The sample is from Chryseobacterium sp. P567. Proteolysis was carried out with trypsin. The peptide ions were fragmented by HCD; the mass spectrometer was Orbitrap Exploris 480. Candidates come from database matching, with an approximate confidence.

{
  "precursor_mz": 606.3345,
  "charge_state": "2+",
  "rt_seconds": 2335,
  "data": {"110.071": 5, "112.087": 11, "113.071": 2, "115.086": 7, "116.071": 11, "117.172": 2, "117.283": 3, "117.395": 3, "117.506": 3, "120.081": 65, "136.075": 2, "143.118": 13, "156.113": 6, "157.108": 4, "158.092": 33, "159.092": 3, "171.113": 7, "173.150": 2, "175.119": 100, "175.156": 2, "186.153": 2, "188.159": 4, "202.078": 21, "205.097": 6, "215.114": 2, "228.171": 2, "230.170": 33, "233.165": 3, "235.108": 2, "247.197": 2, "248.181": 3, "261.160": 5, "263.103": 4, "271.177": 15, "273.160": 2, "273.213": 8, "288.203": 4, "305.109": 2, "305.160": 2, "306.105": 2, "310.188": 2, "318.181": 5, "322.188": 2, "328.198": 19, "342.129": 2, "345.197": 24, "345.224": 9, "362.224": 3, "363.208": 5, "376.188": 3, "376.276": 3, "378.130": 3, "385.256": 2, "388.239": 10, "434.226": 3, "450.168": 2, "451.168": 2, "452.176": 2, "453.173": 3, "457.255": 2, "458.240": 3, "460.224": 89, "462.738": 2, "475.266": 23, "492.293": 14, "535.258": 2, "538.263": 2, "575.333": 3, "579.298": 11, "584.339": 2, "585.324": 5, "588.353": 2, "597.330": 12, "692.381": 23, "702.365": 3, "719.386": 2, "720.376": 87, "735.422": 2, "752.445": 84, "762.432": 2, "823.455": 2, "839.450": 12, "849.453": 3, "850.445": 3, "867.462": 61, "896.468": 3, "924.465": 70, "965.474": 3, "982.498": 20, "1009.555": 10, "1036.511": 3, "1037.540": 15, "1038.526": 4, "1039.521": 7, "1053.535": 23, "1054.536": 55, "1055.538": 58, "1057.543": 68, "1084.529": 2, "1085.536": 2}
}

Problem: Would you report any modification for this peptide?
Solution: Yes, namely a TMT 6/10/11-plex tag on the N-terminus.

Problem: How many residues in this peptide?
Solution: A total of 8 residues.

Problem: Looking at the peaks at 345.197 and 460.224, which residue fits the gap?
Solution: The match is aspartate (D): gap 115.027, residue mass 115.027.

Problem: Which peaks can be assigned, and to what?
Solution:
- 175.119: y(1) +R
- 288.203: y(2) +L
- 345.224: y(3) +G
- 492.293: y(4) +F
- 752.445: y(6) +FI
- 345.197: b(1) +(+229.16)-D
- 460.224: b(2) +D
- 720.376: b(4) +FI
- 924.465: b(6) +FG
- 157.108: y(1)-H2O
- 158.092: y(1)-NH3
- 271.177: y(2)-NH3
- 328.198: y(3)-NH3
- 475.266: y(4)-NH3
- 588.353: y(5)-NH3
- 735.422: y(6)-NH3
- 850.445: y(7)-NH3
- 702.365: b(4)-H2O
- 579.298: a(3)
- 692.381: a(4)
- 896.468: a(6)
- 597.330: prec-H2O++
- 143.118: int. GL-CO
- 171.113: int. GL
- 205.097: int. FG
- 233.165: int. FI-CO
- 235.108: int. DF-CO
- 261.160: int. FI
- 263.103: int. DF
- 318.181: int. IFG
- 376.188: int. DFI
- 112.087: immonium R-NH3
- 120.081: immonium F
- 230.170: intact tag

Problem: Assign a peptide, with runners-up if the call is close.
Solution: {"(+229.16)-DDFIFGLR": 0.99}

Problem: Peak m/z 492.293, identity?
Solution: m/z 492.293 corresponds to y(4), i.e. the last 4 residues (FGLR), charge 1+.